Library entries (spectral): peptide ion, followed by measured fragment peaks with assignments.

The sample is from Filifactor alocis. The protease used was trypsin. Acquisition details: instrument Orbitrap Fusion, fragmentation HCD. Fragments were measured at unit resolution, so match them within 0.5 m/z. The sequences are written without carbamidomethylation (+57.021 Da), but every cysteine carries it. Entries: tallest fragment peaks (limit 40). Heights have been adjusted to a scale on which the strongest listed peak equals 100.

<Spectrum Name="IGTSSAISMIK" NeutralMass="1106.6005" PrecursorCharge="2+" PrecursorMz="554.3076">
<mz>143.0 147.1 171.1 185.1 201.0 215.1 260.2 272.1 341.1 426.1 428.2 430.1 440.2 451.5 460.2 471.0 478.3 480.2 489.0 489.8 536.6 545.4 546.3 561.4 591.3 642.3 662.3 722.4 728.1 731.5 749.4 750.4 836.4 837.4 937.5 938.4 975.8 976.5 994.4 995.4</mz>
<relInt>9.7 21.8 42.0 8.8 8.4 8.3 12.5 7.9 19.8 8.7 9.0 9.5 9.6 27.9 10.0 18.2 22.6 16.2 41.8 9.2 17.1 37.2 7.9 19.5 19.4 9.3 10.1 12.1 11.0 10.0 35.4 20.2 54.0 12.0 31.7 15.6 8.0 12.9 100.0 34.6</relInt>
<annotation>"a2+" "y1+" "b2+" "" "" "" "y2+" "b3+" "b4-H2O+" "" "b5-H2O+" "" "" "" "y4-H2O+ or y9-H2O++" "" "y4+" "" "" "" "" "precursor-H2O++" "" "" "y5+" "" "y6+" "" "" "" "y7+" "y7+ isotope" "y8+" "y8+ isotope" "y9+" "y9+ isotope" "" "" "y10+" "y10+ isotope"</annotation>
</Spectrum>
Posterior probability: 99%

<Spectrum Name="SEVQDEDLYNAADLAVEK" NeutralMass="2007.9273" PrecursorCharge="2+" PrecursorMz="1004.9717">
<mz>217.0 228.1 244.1 249.0 258.2 266.1 276.1 316.1 375.1 446.3 488.1 556.2 559.0 653.3 674.4 688.3 704.1 718.1 745.3 784.9 803.3 816.3 835.0 838.4 843.4 916.3 930.4 931.5 987.5 995.5 1093.4 1094.4 1206.5 1207.5 1321.5 1322.6 1450.6 1451.7 1565.7 1566.6</mz>
<relInt>100.0 20.1 19.8 22.7 20.5 23.0 31.6 23.4 17.7 19.3 35.7 20.3 24.5 26.6 26.3 23.4 19.9 23.9 37.9 29.9 21.8 36.3 24.0 23.5 17.4 19.0 75.6 26.1 18.8 18.9 69.8 43.6 56.2 20.8 53.2 22.8 27.1 21.8 39.7 35.5</relInt>
<annotation>"b2+" "" "" "" "" "" "y2+" "b3+" "y3+" "y4+" "" "" "" "" "y6+" "b6+" "" "" "y7+" "" "b7+" "y8+" "" "y15-H2O++" "" "b8+" "y9+" "y9+ isotope" "" "" "y10+" "y10+ isotope" "y11+" "y11+ isotope" "y12+" "y12+ isotope" "y13+" "y13+ isotope" "y14+" "y14+ isotope"</annotation>
</Spectrum>
Posterior probability: 99%

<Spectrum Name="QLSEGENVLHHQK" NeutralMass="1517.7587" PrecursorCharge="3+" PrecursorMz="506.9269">
<mz>147.0 173.0 183.1 189.0 197.0 201.1 214.1 217.1 275.1 312.0 403.0 412.1 413.2 414.4 419.1 420.2 438.1 454.0 463.4 465.9 474.3 489.3 501.0 502.6 522.5 531.2 532.1 549.3 586.6 587.3 612.6 622.6 639.4 662.3 686.9 740.2 812.3 813.3 839.3 875.5</mz>
<relInt>15.3 25.8 15.6 15.2 56.0 19.5 23.2 16.8 28.5 17.6 17.9 43.3 14.0 17.4 14.5 27.2 25.6 14.7 13.7 14.8 12.5 23.4 61.3 12.7 13.7 70.1 28.1 40.1 26.0 15.8 14.8 13.4 100.0 40.6 15.8 18.5 34.4 13.3 14.1 14.6</relInt>
<annotation>"y1+" "" "" "" "" "" "a2+" "" "y2+" "b3-NH3+" "" "y3+" "y3+ isotope" "" "" "b8-H2O++" "y7++" "" "" "" "" "" "precursor-H2O+++" "y8++" "" "y9++ or y4-H2O+" "" "y4+" "" "" "" "" "y11++" "y5+" "b12++ or y12-H2O++" "" "" "" "b8-H2O+" "y7+"</annotation>
</Spectrum>
Posterior probability: 99%